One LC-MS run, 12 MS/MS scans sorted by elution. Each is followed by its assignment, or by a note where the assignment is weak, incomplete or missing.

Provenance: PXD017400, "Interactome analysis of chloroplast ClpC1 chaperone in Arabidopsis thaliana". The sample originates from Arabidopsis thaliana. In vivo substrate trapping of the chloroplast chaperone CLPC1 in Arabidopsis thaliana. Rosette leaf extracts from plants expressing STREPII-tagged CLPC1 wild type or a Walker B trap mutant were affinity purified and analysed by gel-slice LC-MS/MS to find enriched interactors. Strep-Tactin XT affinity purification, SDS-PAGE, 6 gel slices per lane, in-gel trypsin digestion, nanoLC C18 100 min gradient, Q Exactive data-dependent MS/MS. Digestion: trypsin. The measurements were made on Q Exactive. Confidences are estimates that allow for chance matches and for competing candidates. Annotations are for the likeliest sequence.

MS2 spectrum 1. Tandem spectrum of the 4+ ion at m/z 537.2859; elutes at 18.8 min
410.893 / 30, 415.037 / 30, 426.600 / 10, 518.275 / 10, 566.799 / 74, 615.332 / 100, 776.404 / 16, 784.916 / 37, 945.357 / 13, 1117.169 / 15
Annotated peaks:
y9++: 518.275
y10++ +P: 566.799
y11++ +P: 615.332
y14++ +PLE: 784.916
y14-NH3++: 776.404
Peptide candidates:
1. SSFQKPLEPPNNNAPPRPR (prob. 60%)

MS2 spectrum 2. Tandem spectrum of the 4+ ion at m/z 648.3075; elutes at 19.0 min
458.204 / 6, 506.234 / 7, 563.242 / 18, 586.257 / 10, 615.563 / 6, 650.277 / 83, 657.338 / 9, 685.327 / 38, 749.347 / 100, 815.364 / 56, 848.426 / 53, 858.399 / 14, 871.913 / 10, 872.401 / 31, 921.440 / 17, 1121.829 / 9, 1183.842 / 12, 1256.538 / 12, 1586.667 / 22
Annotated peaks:
y5: 563.242
y6 +S: 650.277
y7 +V: 749.347
y8 +V: 848.426
b4: 458.204
b5 +Q: 586.257
b6 +V: 685.327
b16++: 815.364
b17++ +L: 871.913
b18++ +V: 921.440
a6: 657.338
Peptide candidates:
1. RGDEQVKEESGANN[Deamidated]GGLVVSGDESR (prob. 75%)
2. RGDEQVKEESGAN[Deamidated]NGGLVVSGDESR (prob. 15%)
The peaks do not settle the modification site.

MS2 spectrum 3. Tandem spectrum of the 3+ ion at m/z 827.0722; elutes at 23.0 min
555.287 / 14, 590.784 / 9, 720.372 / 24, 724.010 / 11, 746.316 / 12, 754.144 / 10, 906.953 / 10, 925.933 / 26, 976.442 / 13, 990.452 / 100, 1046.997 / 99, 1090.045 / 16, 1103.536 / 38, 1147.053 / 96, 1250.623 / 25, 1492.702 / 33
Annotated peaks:
b6: 555.287
b15: 1492.702
b18++ +KDD: 925.933
b19++ +E: 990.452
b20++ +I: 1046.997
b21++ +L: 1103.536
b22++ +S: 1147.053
Peptide candidates:
1. GKPGQSPGPVSEENQKDDEILSPA (prob. 90%)
Elemental formula: C104H167N29O41

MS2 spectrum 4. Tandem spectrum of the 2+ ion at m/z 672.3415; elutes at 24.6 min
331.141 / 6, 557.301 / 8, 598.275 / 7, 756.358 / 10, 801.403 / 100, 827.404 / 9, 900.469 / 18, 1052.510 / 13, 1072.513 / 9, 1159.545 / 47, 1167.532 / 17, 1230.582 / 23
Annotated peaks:
y7: 801.403
y8 +V: 900.469
y10 +GD: 1072.513
y11 +S: 1159.545
y12 +A: 1230.582
internal PET[Formyl]IE: 598.275
Peptide candidates:
1. IASGDVPET[Formyl]IEGK (prob. 35%)

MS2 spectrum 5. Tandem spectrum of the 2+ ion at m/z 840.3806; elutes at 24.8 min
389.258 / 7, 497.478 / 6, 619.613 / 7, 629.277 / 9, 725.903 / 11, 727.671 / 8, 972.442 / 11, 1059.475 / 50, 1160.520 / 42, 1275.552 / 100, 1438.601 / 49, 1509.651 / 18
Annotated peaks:
y8: 972.442
y9 +S: 1059.475
y10 +T: 1160.520
y11 +D: 1275.552
y13 +AY: 1509.651
y11-H2O++: 629.277
Peptide candidates:
1. GLAYDTSDDQQD[Dehydrated]ITR (prob. 30%)
2. GLAYDTSD[Dehydrated]DQQDITR (prob. 25%)
3. GLAYDTSDD[Dehydrated]QQDITR (prob. 25%)
The peaks do not settle the modification site.

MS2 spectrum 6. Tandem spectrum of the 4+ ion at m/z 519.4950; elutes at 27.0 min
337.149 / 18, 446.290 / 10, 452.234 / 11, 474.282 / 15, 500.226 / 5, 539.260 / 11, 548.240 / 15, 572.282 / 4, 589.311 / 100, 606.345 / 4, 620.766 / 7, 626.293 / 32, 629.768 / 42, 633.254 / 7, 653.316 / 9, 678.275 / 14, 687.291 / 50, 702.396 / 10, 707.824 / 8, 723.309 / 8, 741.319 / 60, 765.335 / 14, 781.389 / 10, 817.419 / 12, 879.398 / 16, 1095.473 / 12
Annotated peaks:
y3 +YNR: 452.234
y4 +S: 539.260
y5 +S: 626.293
y6 +D: 741.319
y9 +D[Dehydrated]EK: 1095.473
y9++: 548.240
y10++ +Y: 629.768
y11++ +D: 687.291
b4: 474.282
b5 +D: 589.311
b6 +L: 702.396
b7 +D: 817.419
y6-H2O: 723.309
y10-H2O++: 620.766
y11-H2O++: 678.275
b5-NH3: 572.282
a4: 446.290
Peptide candidates:
1. RIGFDLDYD[Dehydrated]EKDSSYNR (prob. 60%)
2. RIGFDLDYDE[Dehydrated]KDSSYNR (prob. 25%)
The peaks do not settle the modification site.

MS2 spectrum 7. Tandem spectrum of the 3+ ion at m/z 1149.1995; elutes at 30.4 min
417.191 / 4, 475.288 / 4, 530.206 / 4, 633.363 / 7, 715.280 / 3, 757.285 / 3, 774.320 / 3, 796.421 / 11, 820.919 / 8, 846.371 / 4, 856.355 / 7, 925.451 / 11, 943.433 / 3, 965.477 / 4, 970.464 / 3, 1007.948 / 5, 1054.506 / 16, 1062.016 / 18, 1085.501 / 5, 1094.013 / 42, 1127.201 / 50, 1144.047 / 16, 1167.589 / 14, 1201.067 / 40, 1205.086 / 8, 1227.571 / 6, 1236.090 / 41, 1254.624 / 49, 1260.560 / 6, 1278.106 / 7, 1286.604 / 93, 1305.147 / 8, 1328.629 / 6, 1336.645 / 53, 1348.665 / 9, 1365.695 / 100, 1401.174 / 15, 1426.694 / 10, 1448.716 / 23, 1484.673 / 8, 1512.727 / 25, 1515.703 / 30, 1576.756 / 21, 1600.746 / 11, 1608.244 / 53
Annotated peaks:
y4: 475.288
y6 +GT: 633.363
y7 +Y: 796.421
y8 +E: 925.451
y9 +E: 1054.506
y10 +L: 1167.589
y12 +PT: 1365.695
y13 +M[Oxidation]: 1512.727
y14++ +K: 820.919
y17++ +SSN[Deamidated]: 965.477
y22++: 1144.047
y23++ +N: 1201.067
y26++ +VTA: 1336.645
y27++ +E: 1401.174
y31++: 1608.244
b7: 774.320
y12-NH3: 1348.665
y21-H2O++: 1085.501
y24-H2O++: 1227.571
y25-H2O++: 1278.106
b7-NH3: 757.285
b8-NH3: 856.355
Peptide candidates:
1. MVGENNEVTANVGGGSSSN[Deamidated]KM[Oxidation]PTLEEYGTNLTK (prob. 45%)
2. MVGENNEVTAN[Deamidated]VGGGSSSNKM[Oxidation]PTLEEYGTNLTK (prob. 20%)
The peaks do not settle the modification site.

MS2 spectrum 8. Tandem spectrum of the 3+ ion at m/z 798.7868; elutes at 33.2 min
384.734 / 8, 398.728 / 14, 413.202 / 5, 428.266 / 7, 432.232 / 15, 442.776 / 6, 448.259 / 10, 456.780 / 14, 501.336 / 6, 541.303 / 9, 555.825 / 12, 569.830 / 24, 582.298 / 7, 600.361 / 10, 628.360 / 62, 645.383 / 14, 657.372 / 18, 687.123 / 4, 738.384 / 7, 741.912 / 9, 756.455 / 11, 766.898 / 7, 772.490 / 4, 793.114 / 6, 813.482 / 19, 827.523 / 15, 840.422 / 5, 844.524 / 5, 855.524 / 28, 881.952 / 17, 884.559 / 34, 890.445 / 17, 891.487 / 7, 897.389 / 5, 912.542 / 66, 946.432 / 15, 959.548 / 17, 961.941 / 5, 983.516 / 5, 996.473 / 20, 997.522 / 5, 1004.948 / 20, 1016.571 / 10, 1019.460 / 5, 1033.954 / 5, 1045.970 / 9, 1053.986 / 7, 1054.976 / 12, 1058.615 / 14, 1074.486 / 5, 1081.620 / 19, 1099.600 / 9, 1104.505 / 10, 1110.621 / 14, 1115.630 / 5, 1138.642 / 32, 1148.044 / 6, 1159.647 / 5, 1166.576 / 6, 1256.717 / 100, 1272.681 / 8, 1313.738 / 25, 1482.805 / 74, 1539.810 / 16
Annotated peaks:
y4: 501.336
y7 +ETI: 844.524
y8 +D: 959.548
y9 +V: 1058.615
y10 +T: 1159.647
y11 +P: 1256.717
y13 +PE: 1482.805
y13++: 741.912
b3 +RFQ: 432.232
b5 +PV: 628.360
b6 +K[Carbamidomethyl]: 813.482
b7 +V: 912.542
b7++: 456.780
b9 +PE: 1138.642
b9++: 569.830
y19-H2O++: 1110.621
b6-NH3++: 398.728
b7-NH3++: 448.259
b15-H2O++: 881.952
b19-H2O++: 1115.630
a5: 600.361
p-NH3+++: 793.114
internal PTVD: 413.202
Peptide candidates:
1. RFQPVK[Carbamidomethyl]VPEPTVDETIQILK (prob. 70%)

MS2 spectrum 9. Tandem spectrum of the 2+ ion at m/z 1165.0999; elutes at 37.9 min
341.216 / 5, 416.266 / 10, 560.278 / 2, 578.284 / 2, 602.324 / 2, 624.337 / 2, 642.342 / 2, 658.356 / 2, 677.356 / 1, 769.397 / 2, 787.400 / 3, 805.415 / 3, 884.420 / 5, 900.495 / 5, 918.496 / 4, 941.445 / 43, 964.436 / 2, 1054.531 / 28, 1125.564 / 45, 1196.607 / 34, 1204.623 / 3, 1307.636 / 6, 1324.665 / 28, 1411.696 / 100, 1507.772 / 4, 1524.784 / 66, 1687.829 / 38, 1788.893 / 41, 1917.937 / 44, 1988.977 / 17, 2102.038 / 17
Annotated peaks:
y4: 416.266
y8: 769.397
y9 +D: 884.420
y10 +G: 941.445
y11 +L: 1054.531
y12 +A: 1125.564
y13 +A: 1196.607
y14 +Q: 1324.665
y15 +S: 1411.696
y16 +L: 1524.784
y17 +Y: 1687.829
y18 +T: 1788.893
y19 +E: 1917.937
y20 +A: 1988.977
y21 +L: 2102.038
b3 +VQL: 341.216
b6 +AET: 642.342
b7 +Y: 805.415
b8 +L: 918.496
b11 +SQA: 1204.623
y14-NH3: 1307.636
y16-NH3: 1507.772
b6-H2O: 624.337
b7-H2O: 787.400
b8-H2O: 900.495
Peptide candidates:
1. VQLAETYLSQAALGDANAD[Dehydrated]AIGR (prob. 45%)
2. VQLAETYLSQAALGD[Dehydrated]ANADAIGR (prob. 25%)
The peaks do not settle the modification site.

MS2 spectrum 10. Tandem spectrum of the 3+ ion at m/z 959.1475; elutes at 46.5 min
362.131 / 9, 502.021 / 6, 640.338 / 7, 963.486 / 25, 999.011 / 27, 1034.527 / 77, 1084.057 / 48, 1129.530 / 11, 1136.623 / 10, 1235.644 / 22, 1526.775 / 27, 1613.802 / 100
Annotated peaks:
y10: 1235.644
y12 +YQ: 1526.775
y13 +S: 1613.802
y16++ +AQL: 963.486
y17++ +A: 999.011
y18++ +A: 1034.527
y19++ +V: 1084.057
b3-H2O: 362.131
Peptide candidates:
1. YTDESLVAAAQLSYQYISD[Dehydrated]RFLPDK (prob. 15%)
2. YTDESLVAAAQLSYQYISDRFLPD[Dehydrated]K (prob. 15%)
The peaks do not settle the modification site.

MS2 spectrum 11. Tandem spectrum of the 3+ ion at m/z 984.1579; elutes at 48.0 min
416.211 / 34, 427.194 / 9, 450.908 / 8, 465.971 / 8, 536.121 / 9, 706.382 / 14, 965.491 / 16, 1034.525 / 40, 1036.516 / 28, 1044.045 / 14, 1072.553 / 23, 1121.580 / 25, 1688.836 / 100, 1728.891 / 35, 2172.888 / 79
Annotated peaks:
y3 +PD[Carbamidomethyl]K: 416.211
y8: 1034.525
y13: 1688.836
y15++ +QL: 965.491
y17++ +AA: 1036.516
y19++ +VA: 1121.580
Peptide candidates:
1. YTDESLVAAAQLSYQYISDRFLPD[Carbamidomethyl]K (prob. 25%)
2. YTDESLVAAAQLSYQYISDRFLPDK[Carbamidomethyl] (prob. 10%)
The peaks do not settle the modification site.

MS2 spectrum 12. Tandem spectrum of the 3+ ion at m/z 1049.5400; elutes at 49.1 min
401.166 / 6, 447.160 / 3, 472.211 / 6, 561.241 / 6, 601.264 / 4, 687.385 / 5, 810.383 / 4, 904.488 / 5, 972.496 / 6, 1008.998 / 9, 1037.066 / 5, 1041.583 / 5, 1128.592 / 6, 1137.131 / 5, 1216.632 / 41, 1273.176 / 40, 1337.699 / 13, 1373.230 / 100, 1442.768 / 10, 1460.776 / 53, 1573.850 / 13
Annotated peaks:
y7: 904.488
y12++: 687.385
y13 +S: 1460.776
y14 +I: 1573.850
y21++: 1216.632
y22++ +I: 1273.176
y23++ +E: 1337.699
y24++ +A: 1373.230
b4: 401.166
b5 +A: 472.211
y13-H2O: 1442.768
Peptide candidates:
1. DDGLAEIC[Carbamidomethyl]SLLEQQISPSSVVDKSQIWK selected as M+1 (prob. 90%)
Elemental formula: C136H221N35O48S